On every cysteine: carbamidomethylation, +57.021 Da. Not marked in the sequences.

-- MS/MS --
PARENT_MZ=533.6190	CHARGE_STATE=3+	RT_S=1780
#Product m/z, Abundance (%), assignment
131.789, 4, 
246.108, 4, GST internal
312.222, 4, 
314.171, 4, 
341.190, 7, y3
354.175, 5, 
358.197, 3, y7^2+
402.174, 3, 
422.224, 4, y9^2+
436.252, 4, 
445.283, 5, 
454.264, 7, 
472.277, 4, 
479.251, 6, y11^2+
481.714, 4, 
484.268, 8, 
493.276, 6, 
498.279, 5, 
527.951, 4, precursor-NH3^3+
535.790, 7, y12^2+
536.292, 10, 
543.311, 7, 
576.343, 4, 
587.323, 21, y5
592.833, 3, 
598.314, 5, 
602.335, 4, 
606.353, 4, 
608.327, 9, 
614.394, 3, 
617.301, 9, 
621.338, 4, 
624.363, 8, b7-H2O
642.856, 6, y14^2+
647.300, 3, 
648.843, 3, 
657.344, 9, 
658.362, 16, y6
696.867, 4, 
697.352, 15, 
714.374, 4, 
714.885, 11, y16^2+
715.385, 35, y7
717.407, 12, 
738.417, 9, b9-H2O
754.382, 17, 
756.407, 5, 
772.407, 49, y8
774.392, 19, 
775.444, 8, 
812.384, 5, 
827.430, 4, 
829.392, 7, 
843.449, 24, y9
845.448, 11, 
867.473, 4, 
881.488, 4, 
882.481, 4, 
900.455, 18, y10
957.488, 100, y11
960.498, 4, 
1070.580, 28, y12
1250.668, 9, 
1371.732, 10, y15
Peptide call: GLGSTLLGGAGGAFVGHK [99%]
Explained intensity: 57%; Bonds covered: 12 of 17; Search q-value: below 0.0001; Neutral mass: 1597.835 Da; Order taken from the database: G1-L2, T5-L6, F14-V15, G16-K18

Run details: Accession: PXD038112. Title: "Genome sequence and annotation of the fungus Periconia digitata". The biological material was derived from Periconia digitata. Cleaved with trypsin. Measurements were performed with timsTOF Pro as the instrument.